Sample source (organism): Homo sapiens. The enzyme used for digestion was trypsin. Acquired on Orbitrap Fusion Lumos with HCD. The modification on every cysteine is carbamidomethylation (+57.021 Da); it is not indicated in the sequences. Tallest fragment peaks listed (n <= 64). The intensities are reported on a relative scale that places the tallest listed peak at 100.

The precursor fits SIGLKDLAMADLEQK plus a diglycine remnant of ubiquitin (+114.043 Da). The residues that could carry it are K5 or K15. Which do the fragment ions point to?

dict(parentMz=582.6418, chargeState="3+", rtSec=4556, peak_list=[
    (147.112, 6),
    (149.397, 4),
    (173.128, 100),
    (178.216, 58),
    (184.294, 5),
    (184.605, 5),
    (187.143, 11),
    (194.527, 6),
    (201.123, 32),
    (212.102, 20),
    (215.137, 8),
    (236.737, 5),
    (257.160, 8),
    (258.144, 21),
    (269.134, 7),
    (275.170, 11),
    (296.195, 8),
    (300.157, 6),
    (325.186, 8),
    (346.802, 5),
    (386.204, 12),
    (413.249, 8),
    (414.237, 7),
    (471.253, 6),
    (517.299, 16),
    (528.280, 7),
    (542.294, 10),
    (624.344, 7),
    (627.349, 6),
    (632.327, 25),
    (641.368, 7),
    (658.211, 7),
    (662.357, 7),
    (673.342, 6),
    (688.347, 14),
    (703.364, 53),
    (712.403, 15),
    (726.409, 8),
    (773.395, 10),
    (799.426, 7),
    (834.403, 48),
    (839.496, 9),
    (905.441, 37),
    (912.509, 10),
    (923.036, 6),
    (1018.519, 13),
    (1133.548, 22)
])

When tested against y6 at 703.364, y7 at 834.403 and y8 at 905.441, the placement at K5 holds and the placement at K15 does not. The residue carrying it is K5: SIGLK(+114.04)DLAMADLEQK.

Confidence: confident
Peak identities: 147.11: y1; 173.13: a2; 201.12: b2; 257.16: y2-H2O; 258.14: b3; 275.17: y2; 300.16: int(DLA); 386.20: y3-H2O; 413.25: int(GLK(+114.04)); 471.25: int(LK(+114.04)D); 517.30: y4; 528.28: int(GLK(+114.04)D); 542.29: int(K(+114.04)DLA); 632.33: y5; 688.35: y11 2+; 703.36: y6; 773.40: y13 2+; 834.40: y7; 905.44: y8; 912.51: b8; 1018.52: y9; 1133.55: y10